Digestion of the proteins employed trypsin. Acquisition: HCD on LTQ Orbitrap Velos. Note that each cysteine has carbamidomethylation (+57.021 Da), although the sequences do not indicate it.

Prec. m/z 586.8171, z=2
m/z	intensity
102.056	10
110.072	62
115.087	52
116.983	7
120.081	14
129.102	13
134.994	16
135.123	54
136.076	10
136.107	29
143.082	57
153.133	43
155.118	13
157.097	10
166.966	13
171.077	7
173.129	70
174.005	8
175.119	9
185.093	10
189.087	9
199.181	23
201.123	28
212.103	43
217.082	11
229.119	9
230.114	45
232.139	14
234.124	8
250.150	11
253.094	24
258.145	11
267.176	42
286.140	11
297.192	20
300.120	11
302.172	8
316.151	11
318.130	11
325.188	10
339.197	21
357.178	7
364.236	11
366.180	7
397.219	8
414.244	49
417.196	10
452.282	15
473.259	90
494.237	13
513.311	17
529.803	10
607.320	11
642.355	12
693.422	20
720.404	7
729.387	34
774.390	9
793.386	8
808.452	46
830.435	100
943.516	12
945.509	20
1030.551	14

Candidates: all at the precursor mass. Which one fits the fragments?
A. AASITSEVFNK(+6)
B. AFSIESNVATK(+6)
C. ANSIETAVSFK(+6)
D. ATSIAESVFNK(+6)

The answer is A. Matched b and y ion counts: 11 for A, 1 for B, 1 for C and 5 for D.

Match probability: 99%
Peaks accounted for: {"102.056": "Imm-E", "115.087": "a2", "120.081": "Imm-F", "135.123": "y1-18", "136.107": "y1-17", "143.082": "b2", "153.133": "y1", "171.077": "int TS-18", "173.129": "int SI-28", "189.087": "int TS", "201.123": "int SI", "212.103": "b3-18", "217.082": "int SE", "229.119": "int EV", "230.114": "b3", "250.150": "y2-17", "267.176": "y2", "300.120": "int TSE-18", "302.172": "int SIT", "316.151": "int SEV", "318.130": "int TSE", "325.188": "b4-18", "397.219": "y3-17", "414.244": "y3", "417.196": "int TSEV", "513.311": "y4", "642.355": "y5", "729.387": "y6", "830.435": "y7", "943.516": "y8", "1030.551": "y9"}